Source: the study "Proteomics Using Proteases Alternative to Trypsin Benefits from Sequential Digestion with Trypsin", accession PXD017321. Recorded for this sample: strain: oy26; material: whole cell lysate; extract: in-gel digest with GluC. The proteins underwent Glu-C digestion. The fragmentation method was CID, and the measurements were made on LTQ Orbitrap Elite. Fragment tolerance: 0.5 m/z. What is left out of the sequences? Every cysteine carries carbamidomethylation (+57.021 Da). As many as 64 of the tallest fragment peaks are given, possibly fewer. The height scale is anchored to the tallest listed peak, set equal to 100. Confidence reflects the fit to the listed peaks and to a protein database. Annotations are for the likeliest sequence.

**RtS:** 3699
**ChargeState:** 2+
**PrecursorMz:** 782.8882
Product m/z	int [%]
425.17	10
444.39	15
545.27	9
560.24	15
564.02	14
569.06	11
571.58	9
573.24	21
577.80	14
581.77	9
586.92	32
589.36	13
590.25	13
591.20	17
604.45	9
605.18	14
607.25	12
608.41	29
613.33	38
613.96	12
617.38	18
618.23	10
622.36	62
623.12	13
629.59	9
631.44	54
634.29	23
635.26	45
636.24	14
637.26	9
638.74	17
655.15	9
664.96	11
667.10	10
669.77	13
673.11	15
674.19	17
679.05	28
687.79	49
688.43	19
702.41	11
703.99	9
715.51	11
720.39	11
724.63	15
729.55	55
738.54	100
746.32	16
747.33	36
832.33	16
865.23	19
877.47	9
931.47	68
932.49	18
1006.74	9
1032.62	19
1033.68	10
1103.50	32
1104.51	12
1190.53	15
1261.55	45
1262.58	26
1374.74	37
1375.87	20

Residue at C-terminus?
Alanine, symbol A.

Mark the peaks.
{"634.29": "y7", "877.47": "y10 +SGV", "560.24": "b5", "688.43": "b6 +K", "832.33": "b8 +SG", "931.47": "b9 +V", "1032.62": "b10 +T", "1103.50": "b11 +A", "1190.53": "b12 +S", "1261.55": "b13 +A", "631.44": "b13++", "1374.74": "b14 +I", "687.79": "b14++", "738.54": "b15++ +T", "747.33": "a7", "932.49": "b9 isotope", "1033.68": "b10 isotope", "1104.51": "b11 isotope", "1262.58": "b13 isotope", "1375.87": "b14 isotope"}

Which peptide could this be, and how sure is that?
VDSEEKSGVTASAITA [almost certain, 99%]

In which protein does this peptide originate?
Single-stranded TG1-3 DNA-binding protein (tcg1, Q9HEQ9), residues 334 to 349.